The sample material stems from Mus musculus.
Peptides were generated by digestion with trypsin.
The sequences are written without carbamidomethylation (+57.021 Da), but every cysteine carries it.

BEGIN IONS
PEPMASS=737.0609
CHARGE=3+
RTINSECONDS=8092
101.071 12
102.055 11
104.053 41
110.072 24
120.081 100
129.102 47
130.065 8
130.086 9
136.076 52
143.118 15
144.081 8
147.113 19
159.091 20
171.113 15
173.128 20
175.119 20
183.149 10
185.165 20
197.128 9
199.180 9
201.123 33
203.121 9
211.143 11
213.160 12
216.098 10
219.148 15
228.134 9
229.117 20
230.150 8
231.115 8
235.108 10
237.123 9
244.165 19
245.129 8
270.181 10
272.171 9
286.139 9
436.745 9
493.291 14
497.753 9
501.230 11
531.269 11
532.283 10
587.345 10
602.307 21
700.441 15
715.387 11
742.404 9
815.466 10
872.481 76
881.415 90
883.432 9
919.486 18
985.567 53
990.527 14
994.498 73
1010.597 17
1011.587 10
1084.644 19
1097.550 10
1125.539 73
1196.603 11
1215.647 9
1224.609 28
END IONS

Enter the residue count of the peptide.
19 amino acid residues.

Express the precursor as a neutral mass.
That works out to 2208.161 Da: (m/z − 1.00728) × 3.

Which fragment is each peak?
147.113 y1 +K; 244.165 y2 +P; 587.345 y5 +NTK; 700.441 y6 +I; 815.466 y7 +D; 872.481 y8 +G; 436.745 y8^2; 985.567 y9 +L; 493.291 y9^2; 1084.644 y10 +V; 532.283 b4; 881.415 b7 +FSD; 994.498 b8 +I; 497.753 b8^2; 1125.539 b9 +M; 1224.609 b10 +V; 129.102 y1-H2O; 130.086 y1-NH3; 144.081 b2-NH3^2; 1097.550 a9; 143.118 internal LG-CO; 171.113 internal LG; 185.165 internal VL-CO; 201.123 internal ID-CO; 203.121 internal MV-CO; 213.160 internal VL; 216.098 internal NT; 228.134 internal IN; 229.117 internal ID; 230.150 internal TK; 231.115 internal MV; 235.108 internal FS; 245.129 internal IM; 270.181 internal VLG; 286.139 internal LGD; 104.053 immonium M; 120.081 immonium F

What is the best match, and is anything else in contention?
FRIDFSDIMVLGDINTKPK (0.99)

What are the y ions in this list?
y1, y2, y5, y6, y7, y8, y9 and y10.